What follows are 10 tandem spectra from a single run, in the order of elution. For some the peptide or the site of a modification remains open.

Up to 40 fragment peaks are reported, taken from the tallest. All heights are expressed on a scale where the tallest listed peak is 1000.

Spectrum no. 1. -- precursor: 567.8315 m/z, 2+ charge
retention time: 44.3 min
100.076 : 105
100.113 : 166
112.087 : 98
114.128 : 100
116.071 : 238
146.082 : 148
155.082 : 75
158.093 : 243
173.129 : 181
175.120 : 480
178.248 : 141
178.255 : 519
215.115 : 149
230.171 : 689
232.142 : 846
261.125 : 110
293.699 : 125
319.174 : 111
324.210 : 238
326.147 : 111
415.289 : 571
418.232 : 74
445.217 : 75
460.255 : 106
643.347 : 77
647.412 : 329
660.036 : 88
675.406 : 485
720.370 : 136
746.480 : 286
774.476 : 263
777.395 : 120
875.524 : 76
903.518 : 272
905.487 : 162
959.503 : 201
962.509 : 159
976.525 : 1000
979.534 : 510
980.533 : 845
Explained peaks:
ion	m/z
y1 +R	175.120
y2 +G	232.142
y4 +VE	460.255
y6 +PY	720.370
y7 +G	777.395
b2 +K(tmt)G	415.289
b4 +PY	675.406
b5 +V	774.476
b6 +E	903.518
y1-17	158.093
y2-17	215.115
a4	647.412
a5	746.480
a6	875.524
imm R-17	112.087
intact tag	230.171
Assignment: K(tmt)GPYVEGR, tentative; alternatively (tmt)-KGPYVEGR, speculative
Protein's organism: Desulfitobacterium hafniense

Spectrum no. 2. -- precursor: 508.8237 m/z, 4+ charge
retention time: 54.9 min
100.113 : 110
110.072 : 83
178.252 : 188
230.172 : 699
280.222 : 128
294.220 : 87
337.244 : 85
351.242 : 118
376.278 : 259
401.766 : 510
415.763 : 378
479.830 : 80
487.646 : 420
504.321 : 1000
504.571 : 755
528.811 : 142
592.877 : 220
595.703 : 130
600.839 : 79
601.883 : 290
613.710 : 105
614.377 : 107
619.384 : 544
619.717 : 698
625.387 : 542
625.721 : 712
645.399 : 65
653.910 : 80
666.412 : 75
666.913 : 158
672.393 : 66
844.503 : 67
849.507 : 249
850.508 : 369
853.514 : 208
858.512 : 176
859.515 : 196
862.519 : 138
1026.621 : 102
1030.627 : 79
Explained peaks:
ion	m/z
y1 +K(tmt)	376.278
y6^2	601.883
y7^2 +E	666.412
b1^2 +(tmt)-K(tmt)	294.220
b2^2 +N	351.242
b3^2 +E	415.763
b6^2 +P(ox)EQ	600.839
y6-18^2	592.877
p-18^4	504.321
p-17^4	504.571
intact tag	230.172
Assignment: (tmt)-K(tmt)NEP(ox)EQVK(tmt)K(tmt), tentative

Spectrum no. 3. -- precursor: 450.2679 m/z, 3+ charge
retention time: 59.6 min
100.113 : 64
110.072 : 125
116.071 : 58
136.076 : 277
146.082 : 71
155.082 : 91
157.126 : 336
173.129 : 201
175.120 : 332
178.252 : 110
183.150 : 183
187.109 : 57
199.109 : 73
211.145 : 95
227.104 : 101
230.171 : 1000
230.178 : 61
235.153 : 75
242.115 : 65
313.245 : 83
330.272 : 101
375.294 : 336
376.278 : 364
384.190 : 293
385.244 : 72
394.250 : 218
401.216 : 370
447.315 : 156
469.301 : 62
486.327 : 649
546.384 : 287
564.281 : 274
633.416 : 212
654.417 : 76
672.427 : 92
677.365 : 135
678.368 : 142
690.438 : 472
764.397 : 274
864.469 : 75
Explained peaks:
ion	m/z
y1 +R	175.120
y3 +PE	401.216
y4 +Y	564.281
y5 +I	677.365
y6 +S	764.397
b2 +K(tmt)Q	486.327
b4 +VS	672.427
y3-17	384.190
b2-17	469.301
b2-17^2	235.153
b4-18	654.417
a1	330.272
imm Y	136.076
intact tag	230.171
Assignment: K(tmt)QVSIYPER, good
Mass error: +7.8 ppm
Explained intensity: 49%
Bond coverage: 6 of 8
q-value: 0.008
Protein's organism: Desulfitobacterium hafniense

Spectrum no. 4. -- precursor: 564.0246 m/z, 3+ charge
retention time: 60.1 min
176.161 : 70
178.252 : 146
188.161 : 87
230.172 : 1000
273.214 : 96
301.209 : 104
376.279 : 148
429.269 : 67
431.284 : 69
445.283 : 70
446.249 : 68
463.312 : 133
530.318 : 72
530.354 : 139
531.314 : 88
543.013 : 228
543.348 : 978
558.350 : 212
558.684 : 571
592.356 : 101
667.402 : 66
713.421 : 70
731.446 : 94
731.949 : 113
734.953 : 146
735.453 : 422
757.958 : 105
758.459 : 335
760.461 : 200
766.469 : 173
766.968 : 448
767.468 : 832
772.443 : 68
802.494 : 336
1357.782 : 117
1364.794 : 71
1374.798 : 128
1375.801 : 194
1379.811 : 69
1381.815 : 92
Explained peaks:
ion	m/z
y1 +K(tmt)	376.279
b1 +(tmt)-A	301.209
b2 +Q	429.269
b3 +T	530.318
b5 +LE	772.443
a1	273.214
p-17^3	558.350
intact tag	230.172
Assignment: (tmt)-AQTLEQGK(tmt)K(tmt), fair

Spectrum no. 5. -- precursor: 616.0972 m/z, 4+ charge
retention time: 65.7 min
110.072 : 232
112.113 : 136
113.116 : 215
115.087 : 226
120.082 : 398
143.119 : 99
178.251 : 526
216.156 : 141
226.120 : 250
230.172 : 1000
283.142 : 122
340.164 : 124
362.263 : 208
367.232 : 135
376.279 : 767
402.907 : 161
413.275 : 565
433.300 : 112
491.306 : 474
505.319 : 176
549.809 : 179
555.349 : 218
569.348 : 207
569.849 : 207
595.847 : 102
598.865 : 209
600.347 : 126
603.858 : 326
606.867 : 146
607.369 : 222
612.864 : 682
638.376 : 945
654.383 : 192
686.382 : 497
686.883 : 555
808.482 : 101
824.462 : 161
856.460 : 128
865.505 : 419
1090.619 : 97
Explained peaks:
ion	m/z
y1 +K(tmt)	376.279
y2 +E	505.319
y5 +GVF	808.482
y6 +G	865.505
y8 +PQ	1090.619
b1 +(tmt)-H	367.232
b3^2 +TK(tmt)	413.275
b6^2 +PSQ	569.348
b7^2 +S	612.864
b8^2 +M(ox)	686.382
b7-18^2	603.858
int. PQG	283.142
int. PQGG	340.164
imm H	110.072
imm F	120.082
intact tag	230.172
b6^2+i	569.849
b8^2+i	686.883
Assignment: (tmt)-HTK(tmt)PSQSM(ox)PQGGVFEK(tmt), fair

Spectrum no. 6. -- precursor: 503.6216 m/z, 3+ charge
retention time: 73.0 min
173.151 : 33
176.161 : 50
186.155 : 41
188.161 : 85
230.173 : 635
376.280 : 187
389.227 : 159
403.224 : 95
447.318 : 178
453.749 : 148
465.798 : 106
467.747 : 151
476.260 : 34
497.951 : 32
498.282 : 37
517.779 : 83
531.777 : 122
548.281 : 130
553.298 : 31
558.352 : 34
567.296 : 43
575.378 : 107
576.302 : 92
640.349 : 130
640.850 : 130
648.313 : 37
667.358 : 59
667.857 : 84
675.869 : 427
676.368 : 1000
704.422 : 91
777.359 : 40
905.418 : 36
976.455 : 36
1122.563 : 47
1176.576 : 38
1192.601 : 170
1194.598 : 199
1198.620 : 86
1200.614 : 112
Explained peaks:
ion	m/z
y1 +K(tmt)	376.280
y2 +A	447.318
y3 +Q	575.378
y4 +E	704.422
y3-17	558.352
p-17^3	497.951
intact tag	230.173
p-17^3+i	498.282
Assignment: (tmt)-VFSEP(ox)EQAK(tmt), speculative

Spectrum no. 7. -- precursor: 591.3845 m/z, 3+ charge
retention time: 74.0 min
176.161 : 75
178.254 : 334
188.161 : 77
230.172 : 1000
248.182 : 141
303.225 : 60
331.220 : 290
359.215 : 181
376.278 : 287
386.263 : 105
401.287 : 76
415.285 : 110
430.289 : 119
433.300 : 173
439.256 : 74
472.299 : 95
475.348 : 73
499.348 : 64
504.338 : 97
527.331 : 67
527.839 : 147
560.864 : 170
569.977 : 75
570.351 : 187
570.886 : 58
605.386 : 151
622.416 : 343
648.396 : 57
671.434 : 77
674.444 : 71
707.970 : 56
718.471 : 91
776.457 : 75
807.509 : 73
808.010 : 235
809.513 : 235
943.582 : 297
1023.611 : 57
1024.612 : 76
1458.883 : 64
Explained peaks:
ion	m/z
y1 +K(tmt)	376.278
y2 +G	433.300
y3 +A	504.338
y4 +T	605.386
y5 +L	718.471
y7 +PQ	943.582
b1 +(tmt)-E	359.215
b2 +I	472.299
b3^2 +K(tmt)	415.285
b5^2 +PQ	527.839
a1	331.220
intact tag	230.172
Assignment: (tmt)-EIK(tmt)PQLTAGK(tmt), fair

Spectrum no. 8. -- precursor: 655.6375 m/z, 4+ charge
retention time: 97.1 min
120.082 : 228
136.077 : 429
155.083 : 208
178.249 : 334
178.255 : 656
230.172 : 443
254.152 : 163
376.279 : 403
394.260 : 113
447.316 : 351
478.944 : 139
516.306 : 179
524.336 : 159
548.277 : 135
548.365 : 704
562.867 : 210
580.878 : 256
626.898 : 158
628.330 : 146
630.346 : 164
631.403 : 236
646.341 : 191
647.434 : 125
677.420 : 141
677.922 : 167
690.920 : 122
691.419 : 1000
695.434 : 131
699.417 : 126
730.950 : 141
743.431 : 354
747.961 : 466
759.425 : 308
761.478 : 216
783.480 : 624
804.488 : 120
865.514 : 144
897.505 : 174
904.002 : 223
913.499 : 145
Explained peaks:
ion	m/z
y1 +K(tmt)	376.279
y5^2	524.336
y6^2 +L	580.878
y7^2 +T	631.403
y8^2 +Q	695.434
y9^2 +A	730.950
y10^2 +F	804.488
b4	630.346
b5 +L	743.431
b7 +P(ox)G	913.499
imm F	120.082
intact tag	230.172
Assignment: (tmt)-NQGTLP(ox)GVFAQTLEQGK(tmt)K(tmt), tentative

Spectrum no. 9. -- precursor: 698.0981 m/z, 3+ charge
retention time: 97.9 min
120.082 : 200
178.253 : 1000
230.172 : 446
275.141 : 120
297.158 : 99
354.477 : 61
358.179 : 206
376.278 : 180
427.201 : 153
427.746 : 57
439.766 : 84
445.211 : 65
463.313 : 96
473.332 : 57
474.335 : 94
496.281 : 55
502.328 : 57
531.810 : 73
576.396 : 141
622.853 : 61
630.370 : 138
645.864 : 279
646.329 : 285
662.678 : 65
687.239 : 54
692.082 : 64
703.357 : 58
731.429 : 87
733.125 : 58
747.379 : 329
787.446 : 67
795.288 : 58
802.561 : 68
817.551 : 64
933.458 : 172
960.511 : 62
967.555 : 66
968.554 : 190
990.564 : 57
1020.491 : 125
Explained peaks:
ion	m/z
y1 +K(tmt)	376.278
y2 +S	463.313
y3 +L	576.396
y5 +IL	802.561
b3^2 +(tmt)-M(diox)K(tmt)Q	439.766
b5^2 +PS	531.810
b7^2 +LD	645.864
intact tag	230.172
Assignment: (tmt)-M(diox)K(tmt)QPSLDILLSK(tmt), good
Mass error: +6.8 ppm
Explained intensity: 24%
Bond coverage: 6 of 11
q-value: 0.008
Protein's organism: Desulfitobacterium hafniense

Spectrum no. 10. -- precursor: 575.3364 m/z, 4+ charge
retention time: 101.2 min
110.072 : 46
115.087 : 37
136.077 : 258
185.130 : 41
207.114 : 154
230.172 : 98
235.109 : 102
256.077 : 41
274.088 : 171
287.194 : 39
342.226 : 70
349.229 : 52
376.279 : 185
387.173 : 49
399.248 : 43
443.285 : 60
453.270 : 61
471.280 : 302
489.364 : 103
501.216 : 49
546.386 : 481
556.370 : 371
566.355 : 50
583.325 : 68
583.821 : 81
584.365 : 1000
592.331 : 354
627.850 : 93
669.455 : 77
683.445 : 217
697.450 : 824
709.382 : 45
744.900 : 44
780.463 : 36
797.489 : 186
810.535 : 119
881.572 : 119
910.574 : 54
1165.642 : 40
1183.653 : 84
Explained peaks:
ion	m/z
y1 +K(tmt)	376.279
y2 +L	489.364
y3 +G	546.386
y4 +H	683.445
y4^2	342.226
y5 +N	797.489
y5^2	399.248
y6 +I	910.574
y8 +P(ox)C(cam)	1183.653
y8^2	592.331
y9^2 +A	627.850
y10^2 +Y	709.382
y11^2 +A	744.900
b1 +(tmt)-G	287.194
b3 +PS	471.280
b4 +I	584.365
b5 +I	697.450
b6 +I	810.535
b7 +A	881.572
y5-17	780.463
y8-17^2	583.821
b3-18	453.270
b4-18	566.355
a3	443.285
a4	556.370
a5	669.455
int. IA	185.130
int. AY-28	207.114
int. AY	235.109
int. P(ox)C(cam)	274.088
int. P(ox)C(cam)I	387.173
int. P(ox)C(cam)IN	501.216
imm H	110.072
imm Y	136.077
intact tag	230.172
Assignment: (tmt)-GPSIIIAYAP(ox)C(cam)INHGLK(tmt), good
Mass error: +8.4 ppm
Explained intensity: 96%
Bond coverage: 14 of 16
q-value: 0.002
Protein's organism: Desulfitobacterium hafniense

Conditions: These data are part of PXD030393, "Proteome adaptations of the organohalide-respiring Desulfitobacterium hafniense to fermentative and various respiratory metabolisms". This sample is of Desulfitobacterium hafniense DCB-2 origin. Enzyme used for proteolysis: trypsin. Instrument and fragmentation method: Orbitrap Fusion Lumos, HCD.